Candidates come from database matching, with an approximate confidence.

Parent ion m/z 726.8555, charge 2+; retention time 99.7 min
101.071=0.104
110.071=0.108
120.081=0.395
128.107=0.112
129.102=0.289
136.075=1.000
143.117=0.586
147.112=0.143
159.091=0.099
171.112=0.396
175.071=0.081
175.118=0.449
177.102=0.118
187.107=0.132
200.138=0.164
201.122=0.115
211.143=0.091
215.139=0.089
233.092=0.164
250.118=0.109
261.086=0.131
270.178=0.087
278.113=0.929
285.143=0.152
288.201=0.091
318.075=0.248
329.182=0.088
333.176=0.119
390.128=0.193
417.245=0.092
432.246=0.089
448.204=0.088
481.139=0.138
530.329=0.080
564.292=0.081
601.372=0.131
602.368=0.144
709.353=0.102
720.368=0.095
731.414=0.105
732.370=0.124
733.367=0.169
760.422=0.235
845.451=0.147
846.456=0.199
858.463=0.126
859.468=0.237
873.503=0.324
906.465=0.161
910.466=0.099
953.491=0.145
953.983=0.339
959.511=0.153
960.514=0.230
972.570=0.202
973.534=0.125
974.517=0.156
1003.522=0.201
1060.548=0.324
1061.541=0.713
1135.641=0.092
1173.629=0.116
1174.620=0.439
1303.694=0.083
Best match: (+42.01)-DC(+57.02)YVLSQLVGEK, probability 80%; anything else, probability 20%
Peak annotations: {"imm(Q)": 101.07, "y1-H2O": 129.10, "imm(Y)": 136.08, "y1": 147.11, "b2": 318.08, "y3": 333.18, "y4": 432.25, "b3": 481.14, "y7": 760.42, "y8": 873.50, "y9": 972.57, "y10": 1135.64}

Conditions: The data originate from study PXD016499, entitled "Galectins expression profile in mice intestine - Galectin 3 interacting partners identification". The biological material was derived from Mus musculus. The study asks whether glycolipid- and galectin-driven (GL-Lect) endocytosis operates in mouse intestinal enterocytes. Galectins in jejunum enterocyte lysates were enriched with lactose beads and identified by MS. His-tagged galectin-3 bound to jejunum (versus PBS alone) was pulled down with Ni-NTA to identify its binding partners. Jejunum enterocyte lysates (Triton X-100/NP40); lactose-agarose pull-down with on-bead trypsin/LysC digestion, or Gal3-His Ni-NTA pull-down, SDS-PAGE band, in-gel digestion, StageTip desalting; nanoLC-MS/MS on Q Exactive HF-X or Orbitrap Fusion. Sample details: strain: C57BL/6; material: jejunum enterocytes. For digestion, trypsin was used. Fragmentation was done with HCD.